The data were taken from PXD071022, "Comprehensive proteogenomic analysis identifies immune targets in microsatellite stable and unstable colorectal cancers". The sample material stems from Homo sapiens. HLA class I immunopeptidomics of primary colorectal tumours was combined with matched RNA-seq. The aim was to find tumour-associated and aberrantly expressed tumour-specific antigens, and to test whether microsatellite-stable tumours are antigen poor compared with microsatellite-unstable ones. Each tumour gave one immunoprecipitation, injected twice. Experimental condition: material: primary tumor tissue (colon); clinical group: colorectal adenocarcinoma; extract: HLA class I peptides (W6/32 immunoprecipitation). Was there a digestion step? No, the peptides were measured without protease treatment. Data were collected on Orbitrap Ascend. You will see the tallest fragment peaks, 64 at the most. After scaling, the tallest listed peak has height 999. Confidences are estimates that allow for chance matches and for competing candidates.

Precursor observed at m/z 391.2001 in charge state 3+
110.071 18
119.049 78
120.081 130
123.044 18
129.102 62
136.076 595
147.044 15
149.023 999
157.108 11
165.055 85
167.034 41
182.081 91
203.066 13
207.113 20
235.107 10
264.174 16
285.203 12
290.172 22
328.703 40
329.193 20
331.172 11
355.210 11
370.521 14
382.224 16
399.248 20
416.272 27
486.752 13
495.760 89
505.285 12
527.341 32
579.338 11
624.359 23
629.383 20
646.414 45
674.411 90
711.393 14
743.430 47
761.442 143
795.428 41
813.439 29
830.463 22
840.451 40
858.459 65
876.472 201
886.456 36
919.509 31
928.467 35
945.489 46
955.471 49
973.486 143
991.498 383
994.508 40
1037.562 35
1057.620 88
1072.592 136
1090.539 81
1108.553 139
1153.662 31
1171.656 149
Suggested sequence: RKNKFSDNY (very high)
Monoisotopic mass: 1170.5782 Da
Matched intensity: 38%
Cleavages seen: 7 of 8
Observed mass: 1170.578 Da
Stretches of unproven order: R1-K2
Peak identities:
imm(F): 120.081
imm(Y): 136.076
y1+: 182.081
b4++: 264.174
b2+: 285.203
b5-H2O++: 328.703
b5-NH3++: 329.193
b3-NH3+: 382.224
b3+: 399.248
b8-H2O++: 486.752
b8++: 495.760
b4+: 527.341
a5+: 646.414
b5+: 674.411
b6-H2O+: 743.430
b6+: 761.442
b7-H2O+: 858.459
b7+: 876.472
b8-NH3+: 973.486